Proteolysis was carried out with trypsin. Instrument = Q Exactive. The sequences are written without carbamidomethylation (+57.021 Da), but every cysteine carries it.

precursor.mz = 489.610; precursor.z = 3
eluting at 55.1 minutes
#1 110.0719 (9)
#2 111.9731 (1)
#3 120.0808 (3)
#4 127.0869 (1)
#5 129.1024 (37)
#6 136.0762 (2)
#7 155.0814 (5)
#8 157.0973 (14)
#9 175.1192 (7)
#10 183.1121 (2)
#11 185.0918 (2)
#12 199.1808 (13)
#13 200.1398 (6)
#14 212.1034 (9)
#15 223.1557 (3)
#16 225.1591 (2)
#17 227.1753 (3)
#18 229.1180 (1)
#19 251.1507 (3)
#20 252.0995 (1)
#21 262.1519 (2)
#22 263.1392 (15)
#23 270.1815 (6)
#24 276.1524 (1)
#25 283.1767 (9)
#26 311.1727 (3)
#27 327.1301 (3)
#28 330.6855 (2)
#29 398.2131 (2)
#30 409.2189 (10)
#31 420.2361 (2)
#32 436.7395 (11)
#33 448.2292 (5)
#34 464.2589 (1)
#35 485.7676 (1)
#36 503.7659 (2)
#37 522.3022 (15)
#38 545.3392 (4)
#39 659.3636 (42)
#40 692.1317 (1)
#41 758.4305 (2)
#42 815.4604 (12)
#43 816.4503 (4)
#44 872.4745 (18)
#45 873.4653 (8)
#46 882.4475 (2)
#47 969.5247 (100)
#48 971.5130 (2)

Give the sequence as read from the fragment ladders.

Precursor at m/z 489.610 and 3+, hence neutral mass 1465.808 Da.

For the y series, read from the C-terminus and start from water plus a proton (19.018):
y1 175.1192: +156.1014 = R
y2 262.1519: +87.0327 = S
y3 409.2189: +147.0670 = F
y4 522.3022: +113.0833 = L/I
y5 659.3636: +137.0614 = H
y6 758.4305: +99.0669 = V
y7 815.4604: +57.0299 = G
y8 872.4745: +57.0141 = G
y9 969.5247: +97.0502 = P
The whole peptide (MH+) lies 497.29 above the last y ion, matching a gap, left open

b series, read from the N-terminus, beginning at a proton (1.007):
b? 157.0973: +156.0900 = a gap consistent with R, or G + V
b? 270.1815: +113.0842 = L/I

From b 270.1815, y 969.5247 and the neutral mass: 228.12 = a gap consistent with D + L/I, or E + V

So far the sequence reads <156.0900>L<228.12>PGGVHLFSR, with masses in place of the unread parts. L stands for leucine or isoleucine, which have the same mass.

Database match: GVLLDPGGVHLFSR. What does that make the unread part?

Gap 156.0900 -> GV (156.090)
Gap 228.12 -> LD (228.111)
The whole peptide comes to 1465.804 Da, against 1465.808 measured.

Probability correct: 0.99
Ion assignments: {"H immonium": 110.0719, "F immonium": 120.0808, "internal PG-28": 127.0869, "a2": 129.1024, "internal PG": 155.0814, "b2": 157.0973, "y1": 175.1192, "internal LL-28": 199.1808, "internal PGG": 212.1034, "internal HL-28": 223.1557, "internal LL": 227.1753, "internal LD": 229.1180, "internal HL": 251.1507, "y2": 262.1519, "b3": 270.1815, "internal PGGV": 311.1727, "internal DPGG": 327.1301, "y3": 409.2189, "y8^2": 436.7395, "internal PGGVH": 448.2292, "b10-18^2": 464.2589, "y4": 522.3022, "y5": 659.3636, "y6": 758.4305, "y7": 815.4604, "y8": 872.4745, "y9": 969.5247}